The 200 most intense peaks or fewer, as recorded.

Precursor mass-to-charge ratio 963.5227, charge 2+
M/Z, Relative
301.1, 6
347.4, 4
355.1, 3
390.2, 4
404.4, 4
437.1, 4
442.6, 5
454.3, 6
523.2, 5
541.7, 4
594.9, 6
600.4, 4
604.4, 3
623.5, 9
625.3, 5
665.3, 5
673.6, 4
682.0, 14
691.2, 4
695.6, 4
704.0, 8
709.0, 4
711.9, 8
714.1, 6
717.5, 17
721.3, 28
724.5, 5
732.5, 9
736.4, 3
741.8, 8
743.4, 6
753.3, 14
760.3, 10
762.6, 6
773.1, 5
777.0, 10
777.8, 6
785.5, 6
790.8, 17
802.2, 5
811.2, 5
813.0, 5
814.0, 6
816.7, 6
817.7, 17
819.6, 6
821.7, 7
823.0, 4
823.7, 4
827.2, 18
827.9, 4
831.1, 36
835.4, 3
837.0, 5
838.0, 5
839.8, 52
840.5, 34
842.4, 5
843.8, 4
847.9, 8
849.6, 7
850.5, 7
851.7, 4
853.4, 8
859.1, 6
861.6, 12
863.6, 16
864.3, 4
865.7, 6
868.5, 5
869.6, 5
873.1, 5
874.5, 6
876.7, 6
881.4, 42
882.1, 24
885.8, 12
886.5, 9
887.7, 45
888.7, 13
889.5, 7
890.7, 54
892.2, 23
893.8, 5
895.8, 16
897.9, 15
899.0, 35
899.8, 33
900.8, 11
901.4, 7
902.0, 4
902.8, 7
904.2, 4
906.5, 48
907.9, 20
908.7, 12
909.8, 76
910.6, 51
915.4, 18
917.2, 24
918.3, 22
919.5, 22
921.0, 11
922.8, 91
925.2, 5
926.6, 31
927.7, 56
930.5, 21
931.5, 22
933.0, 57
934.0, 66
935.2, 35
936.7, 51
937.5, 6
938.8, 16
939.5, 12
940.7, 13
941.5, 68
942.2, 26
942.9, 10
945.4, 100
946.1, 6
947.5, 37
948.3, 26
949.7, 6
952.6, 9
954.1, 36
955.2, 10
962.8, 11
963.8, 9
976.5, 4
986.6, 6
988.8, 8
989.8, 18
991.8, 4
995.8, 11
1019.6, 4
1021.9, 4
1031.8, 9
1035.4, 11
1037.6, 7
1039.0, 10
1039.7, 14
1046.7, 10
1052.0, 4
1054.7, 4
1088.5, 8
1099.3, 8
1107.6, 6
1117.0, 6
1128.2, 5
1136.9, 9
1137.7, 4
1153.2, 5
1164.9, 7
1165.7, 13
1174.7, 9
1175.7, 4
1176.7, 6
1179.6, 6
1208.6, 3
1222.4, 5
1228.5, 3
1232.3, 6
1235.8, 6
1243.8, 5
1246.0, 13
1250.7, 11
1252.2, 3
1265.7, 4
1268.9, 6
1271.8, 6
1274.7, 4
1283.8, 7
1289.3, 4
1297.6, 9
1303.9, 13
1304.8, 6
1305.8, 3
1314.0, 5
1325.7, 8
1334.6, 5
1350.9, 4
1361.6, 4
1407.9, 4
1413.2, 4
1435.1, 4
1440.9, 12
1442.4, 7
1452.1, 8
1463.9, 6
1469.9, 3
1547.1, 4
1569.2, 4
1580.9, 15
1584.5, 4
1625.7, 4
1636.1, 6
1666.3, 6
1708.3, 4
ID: LC(+57.02)VLHEK(+58.01)TPVSEKVTK, probability 0.70
Measured neutral mass: 1925.031 Da
Labelled peaks: b15^2+ = 890.7, a7 = 910.6, y8 = 887.7, prec-18^2+ = 954.1, y14^2+ = 827.2, b8 = 1039.7, y8 iso1 = 888.7, y11 = 1303.9, y12 = 1440.9, y10 = 1174.7, b5 = 623.5, a6 = 724.5, y10 iso1 = 1175.7, b3-18 = 355.1, y5 = 604.4

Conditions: Sample: Staphylococcus aureus. Digestion protease: trypsin. Note that the data were acquired on LTQ Orbitrap Elite with CID fragmentation. Fragments were measured at unit resolution, so match them within 0.5 m/z.